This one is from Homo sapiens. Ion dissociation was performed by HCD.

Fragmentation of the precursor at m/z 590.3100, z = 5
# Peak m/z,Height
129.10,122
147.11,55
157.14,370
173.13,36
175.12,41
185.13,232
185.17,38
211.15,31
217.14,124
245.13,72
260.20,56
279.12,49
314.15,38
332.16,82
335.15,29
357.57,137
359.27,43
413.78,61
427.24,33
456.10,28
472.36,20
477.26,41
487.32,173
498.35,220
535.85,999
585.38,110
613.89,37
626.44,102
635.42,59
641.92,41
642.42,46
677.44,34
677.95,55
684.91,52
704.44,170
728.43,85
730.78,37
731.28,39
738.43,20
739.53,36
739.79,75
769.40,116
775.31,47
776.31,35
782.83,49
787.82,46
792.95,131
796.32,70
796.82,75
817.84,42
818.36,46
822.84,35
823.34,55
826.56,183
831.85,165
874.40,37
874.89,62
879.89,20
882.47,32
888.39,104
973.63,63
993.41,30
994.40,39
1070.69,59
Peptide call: NC(cam)RDC(cam)IKDC(cam)TSALALVPFSIKPLLR
P(correct): 0.90
Modified residues: carbamidomethylation on C2, carbamidomethylation on C5 and carbamidomethylation on C9; Elemental formula: C127H215N37O37S3; Calculated monoisotopic mass: 2946.5242 Da; Source protein: Mitochondrial import receptor subunit TOM34 (TOMM34, Q15785); Position in protein: 66-90; Precursor neutral mass: 2946.514 Da
Fragment ions: y1 (175.12), internal PFS-H2O (314.15), internal PFS (332.16), y9+++ (357.57), y7++ (413.78), y8++ (487.32), y4 (498.35), y9++ (535.85), y10++ (585.38), y5 (626.44), y11++ (641.92), y11++ isotope (642.42), y12++ (677.44), y12++ isotope (677.95), y6 (739.53), y7 (826.56), y8 (973.63), y9 (1070.69)